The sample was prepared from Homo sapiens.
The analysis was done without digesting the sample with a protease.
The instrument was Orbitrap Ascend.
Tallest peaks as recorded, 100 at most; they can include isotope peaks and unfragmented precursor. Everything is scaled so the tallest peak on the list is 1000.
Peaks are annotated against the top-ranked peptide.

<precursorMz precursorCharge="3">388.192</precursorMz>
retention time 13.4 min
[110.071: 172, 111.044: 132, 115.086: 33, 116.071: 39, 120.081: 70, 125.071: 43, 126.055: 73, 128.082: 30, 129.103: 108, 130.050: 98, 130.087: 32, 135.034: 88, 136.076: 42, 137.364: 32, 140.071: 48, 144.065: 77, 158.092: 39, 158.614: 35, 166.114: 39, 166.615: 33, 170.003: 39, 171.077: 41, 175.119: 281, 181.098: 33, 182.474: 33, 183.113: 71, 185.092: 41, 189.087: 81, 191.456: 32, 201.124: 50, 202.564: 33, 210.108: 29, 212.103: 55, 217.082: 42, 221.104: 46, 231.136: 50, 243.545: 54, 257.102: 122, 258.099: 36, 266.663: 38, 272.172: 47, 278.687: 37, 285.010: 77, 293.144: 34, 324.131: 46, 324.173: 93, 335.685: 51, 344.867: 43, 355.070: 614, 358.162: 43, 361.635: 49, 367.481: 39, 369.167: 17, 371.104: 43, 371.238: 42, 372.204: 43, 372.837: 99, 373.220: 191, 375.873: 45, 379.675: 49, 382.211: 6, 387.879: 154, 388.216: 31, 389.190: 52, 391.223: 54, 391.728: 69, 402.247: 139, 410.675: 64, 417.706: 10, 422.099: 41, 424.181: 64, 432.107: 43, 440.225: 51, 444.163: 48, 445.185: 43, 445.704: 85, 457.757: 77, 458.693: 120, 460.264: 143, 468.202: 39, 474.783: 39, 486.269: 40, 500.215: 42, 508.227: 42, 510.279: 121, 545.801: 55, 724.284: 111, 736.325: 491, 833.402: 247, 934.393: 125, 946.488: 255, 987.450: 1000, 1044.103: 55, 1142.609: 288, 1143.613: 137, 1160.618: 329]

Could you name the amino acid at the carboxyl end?
Residue: arginine (R).

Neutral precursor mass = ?
Mass (neutral) 1161.554 Da, computed as (m/z − 1.00728) × 3.

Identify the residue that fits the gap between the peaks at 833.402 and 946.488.
The difference is 113.086, which corresponds to leucine or isoleucine (L/I), residue mass 113.084.

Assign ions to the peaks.
175.119 = y1 +R, 373.220 = y3 +PT, 510.279 = y4 +H, 324.173 = y5++ +H, 833.402 = y7 +GE, 946.488 = y8 +I, 217.082 = b2 +DT, 158.092 = y1-NH3, 189.087 = a2, 110.071 = Imm-H

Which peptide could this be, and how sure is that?
DTIGEHHPTR 99%

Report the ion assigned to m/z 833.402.
You are looking at y7 at m/z 833.402, which corresponds to the last 7 residues (GEHHPTR), charge 1+.